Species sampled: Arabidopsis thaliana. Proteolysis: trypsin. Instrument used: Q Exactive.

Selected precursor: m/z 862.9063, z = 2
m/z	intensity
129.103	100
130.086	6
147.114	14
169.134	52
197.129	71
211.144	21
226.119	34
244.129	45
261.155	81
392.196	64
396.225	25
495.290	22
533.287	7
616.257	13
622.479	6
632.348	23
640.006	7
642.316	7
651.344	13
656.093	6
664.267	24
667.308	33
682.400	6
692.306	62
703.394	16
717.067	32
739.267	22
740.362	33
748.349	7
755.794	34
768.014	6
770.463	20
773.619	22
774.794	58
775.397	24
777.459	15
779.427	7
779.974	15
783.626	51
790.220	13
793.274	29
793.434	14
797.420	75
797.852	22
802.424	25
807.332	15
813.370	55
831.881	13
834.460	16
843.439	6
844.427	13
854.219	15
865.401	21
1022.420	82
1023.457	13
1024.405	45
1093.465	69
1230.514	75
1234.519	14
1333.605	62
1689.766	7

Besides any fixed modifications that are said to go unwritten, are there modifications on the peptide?
Modifications to report: none.

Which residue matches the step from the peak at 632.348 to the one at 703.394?
Between the peaks lies a gap of 71.046, matching alanine (A), for which the residue mass is 71.037.

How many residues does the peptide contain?
16 residues in total.

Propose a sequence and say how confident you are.
#1 VPLGQHASQDGQDMNK: near certain, 99%

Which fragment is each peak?
y1-H2O = 129.103; y1-NH3 = 130.086; y1 = 147.114; a2 = 169.134; b2 = 197.129; PL internal = 211.144; y2-NH3 = 244.129; y2 = 261.155; y3 = 392.196; PLGQ internal = 396.225; b5 = 495.290; b6 = 632.348; b13^2+ = 667.308; y6 = 692.306; b7 = 703.394; y7 = 807.332; y15^2+ = 813.370; y9 = 1022.420; y10 = 1093.465; y11 = 1230.514; b13 = 1333.605

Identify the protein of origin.
Callose synthase 10 (CALS10, Q9SJM0), residues 783 to 798 (other genes whose proteins hold it: 2).

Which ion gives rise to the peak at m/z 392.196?
The peak at m/z 392.196 is assigned to y3, which represents the last 3 residues (MNK), charge 1+.